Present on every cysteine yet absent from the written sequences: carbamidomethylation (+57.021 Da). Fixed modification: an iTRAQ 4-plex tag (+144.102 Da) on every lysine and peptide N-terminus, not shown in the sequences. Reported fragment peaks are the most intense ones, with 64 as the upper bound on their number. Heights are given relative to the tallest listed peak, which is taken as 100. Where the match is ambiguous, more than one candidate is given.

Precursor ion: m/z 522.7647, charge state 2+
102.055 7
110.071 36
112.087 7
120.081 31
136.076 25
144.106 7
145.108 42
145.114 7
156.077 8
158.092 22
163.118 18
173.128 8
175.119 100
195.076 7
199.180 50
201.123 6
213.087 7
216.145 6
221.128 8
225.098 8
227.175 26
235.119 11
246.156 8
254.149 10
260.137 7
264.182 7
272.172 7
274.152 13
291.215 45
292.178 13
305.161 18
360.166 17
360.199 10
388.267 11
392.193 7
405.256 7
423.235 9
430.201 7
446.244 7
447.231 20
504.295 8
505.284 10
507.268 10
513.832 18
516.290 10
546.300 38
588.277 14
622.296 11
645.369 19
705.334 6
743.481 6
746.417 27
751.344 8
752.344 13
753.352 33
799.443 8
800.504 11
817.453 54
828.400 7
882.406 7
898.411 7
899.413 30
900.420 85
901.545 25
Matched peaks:
ion	m/z
immonium E	102.055
immonium R-NH3	112.087
immonium F	120.081
tag ion	145.108
y1-NH3	158.092
y1	175.119
a1	264.182
b1	292.178
y2-NH3	305.161
y3	423.235
b4	622.296
b5-H2O	705.334
y6	753.352
Best hit: FSNETFR
Certainty: 95%
Elemental formula: C44[13C]3H69N12[15N]O14; Calculated mass: 1043.5158 Da; Protein's organism: Mus musculus

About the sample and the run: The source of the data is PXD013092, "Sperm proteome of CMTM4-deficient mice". The sample was sourced from Mus musculus. The sample: material: sperm; itraq mix: Cmtm4 knockout and wild type. Digestion of the proteins employed trypsin. Instrument of acquisition: Q Exactive.